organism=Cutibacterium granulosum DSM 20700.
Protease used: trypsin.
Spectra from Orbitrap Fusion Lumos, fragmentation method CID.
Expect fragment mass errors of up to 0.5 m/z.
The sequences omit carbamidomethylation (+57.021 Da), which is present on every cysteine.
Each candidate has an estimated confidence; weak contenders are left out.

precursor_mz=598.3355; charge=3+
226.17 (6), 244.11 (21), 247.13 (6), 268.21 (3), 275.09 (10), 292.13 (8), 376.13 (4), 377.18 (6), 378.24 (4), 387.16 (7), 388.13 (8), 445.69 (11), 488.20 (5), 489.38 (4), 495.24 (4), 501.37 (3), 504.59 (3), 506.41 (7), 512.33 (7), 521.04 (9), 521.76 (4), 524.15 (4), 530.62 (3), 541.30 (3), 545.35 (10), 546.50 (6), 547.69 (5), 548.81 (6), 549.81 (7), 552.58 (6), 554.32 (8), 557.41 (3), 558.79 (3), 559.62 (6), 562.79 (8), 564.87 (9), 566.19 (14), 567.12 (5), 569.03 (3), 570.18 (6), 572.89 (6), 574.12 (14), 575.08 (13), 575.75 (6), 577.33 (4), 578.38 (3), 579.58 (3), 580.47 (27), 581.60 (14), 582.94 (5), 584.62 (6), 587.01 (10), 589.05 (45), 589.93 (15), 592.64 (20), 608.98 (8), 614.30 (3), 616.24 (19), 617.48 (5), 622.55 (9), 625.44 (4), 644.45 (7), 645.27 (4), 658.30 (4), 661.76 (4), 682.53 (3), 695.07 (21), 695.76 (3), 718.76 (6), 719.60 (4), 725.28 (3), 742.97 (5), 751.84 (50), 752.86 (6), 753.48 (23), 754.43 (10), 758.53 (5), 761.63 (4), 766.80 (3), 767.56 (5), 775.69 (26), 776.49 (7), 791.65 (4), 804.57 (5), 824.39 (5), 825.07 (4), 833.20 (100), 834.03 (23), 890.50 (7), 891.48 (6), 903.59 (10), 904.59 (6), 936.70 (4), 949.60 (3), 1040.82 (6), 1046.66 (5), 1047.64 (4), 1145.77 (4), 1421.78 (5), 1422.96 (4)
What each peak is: [(244.11, "y2+ +PK"), (545.35, "y5+ +GML"), (753.48, "y7+ +HA"), (890.50, "y8+ +H"), (445.69, "y8++"), (1046.66, "y10+ +GV"), (608.98, "y12++ +GI"), (695.07, "y14++ +TA"), (751.84, "y15++ +L"), (833.20, "y16++ +Y"), (292.13, "b2+ +KY"), (506.41, "b4+ +LT"), (577.33, "b5+ +A"), (804.57, "b8+ +GIG"), (903.59, "b9+ +V"), (521.04, "b10++ +H"), (589.05, "b11++ +H"), (775.69, "b15++"), (226.17, "y2-H2O+"), (275.09, "b2-NH3+"), (580.47, "y11++ or b11-H2O++"), (592.64, "parent-H2O+++"), (754.43, "y7+ isotope"), (904.59, "b9+ isotope"), (1047.64, "y10+ isotope")]
Interpretation: KYLTAGIGVHHAGMLPK (prob. 99%)
Chemical formula: C82H133N23O20S
Calculated mass: 1791.9818 Da
Mass error: +1.6 ppm
Explained intensity: 50%
Cleavages seen: 12 of 16
Precursor neutral mass: 1791.985 Da
Order not shown by the fragments: G6-I7, G13-L15, P16-K17